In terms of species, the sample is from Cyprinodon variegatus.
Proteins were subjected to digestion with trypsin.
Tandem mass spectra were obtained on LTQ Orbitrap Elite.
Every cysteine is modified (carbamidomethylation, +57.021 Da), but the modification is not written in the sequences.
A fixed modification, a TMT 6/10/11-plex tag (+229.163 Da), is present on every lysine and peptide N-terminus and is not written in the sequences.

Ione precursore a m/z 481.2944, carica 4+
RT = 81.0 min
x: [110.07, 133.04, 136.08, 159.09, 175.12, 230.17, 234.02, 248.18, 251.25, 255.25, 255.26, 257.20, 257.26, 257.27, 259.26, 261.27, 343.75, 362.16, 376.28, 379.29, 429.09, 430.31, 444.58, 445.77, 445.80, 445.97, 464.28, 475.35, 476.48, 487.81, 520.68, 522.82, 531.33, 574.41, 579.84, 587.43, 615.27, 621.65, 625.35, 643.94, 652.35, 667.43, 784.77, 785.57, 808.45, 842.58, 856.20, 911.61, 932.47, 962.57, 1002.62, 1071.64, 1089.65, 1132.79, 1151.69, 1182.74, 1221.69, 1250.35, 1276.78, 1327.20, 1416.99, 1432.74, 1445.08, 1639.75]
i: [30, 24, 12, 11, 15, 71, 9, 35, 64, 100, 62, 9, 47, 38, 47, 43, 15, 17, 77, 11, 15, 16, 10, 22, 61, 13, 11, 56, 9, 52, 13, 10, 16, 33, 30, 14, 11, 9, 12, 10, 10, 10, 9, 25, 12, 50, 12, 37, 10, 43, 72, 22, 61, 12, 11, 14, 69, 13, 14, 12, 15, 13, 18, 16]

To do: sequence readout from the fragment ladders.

At charge 4+, a precursor m/z of 481.2944 gives a neutral mass of 1921.148 Da.

y ladder as read from the C-terminus, with water plus a proton (19.018) as the base:
y1 376.28: +357.26 = K(+229.16)
y2 475.35: +99.07 = V
y3 574.41: +99.06 = V
Gap between the last y ion and the whole peptide (MH+): 1347.75 = a gap that this step does not resolve

b fragments, read from the N-terminus, starting with one proton (1.007):
b1 587.43: +586.42 = K(+229.16) with the terminal +229.16
b3 785.57: +198.14 = a gap consistent with V + V
b4 842.58: +57.01 = G
b5 1002.62: +160.04 = C(+57.02)
b6 1089.65: +87.03 = S

Given the precursor mass, the b ion at 1089.65 and the y ion at 574.41 break bonds that are 259.10 apart: possibly C(+57.02) + V, or M + Q (order not shown)

Sequence with mass gaps: K<198.14>GCS<259.10>VVK.

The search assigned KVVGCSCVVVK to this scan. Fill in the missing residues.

- VV: calculated 198.137, observed 198.14
- C(+57.02)V: calculated 259.099, observed 259.10
Total: 1921.146 Da calculated, 1921.148 Da from the precursor.

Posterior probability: 0.99
Ions assigned:
immonium C(cam) 133.04
cleaved tag 230.17
b2++ 343.75
y1+ 376.28
y2+ 475.35
y3+ 574.41
b1+ 587.43
b7++ 625.35
b3+ 785.57
b4+ 842.58
b5+ 1002.62
b6-H2O+ 1071.64
b6+ 1089.65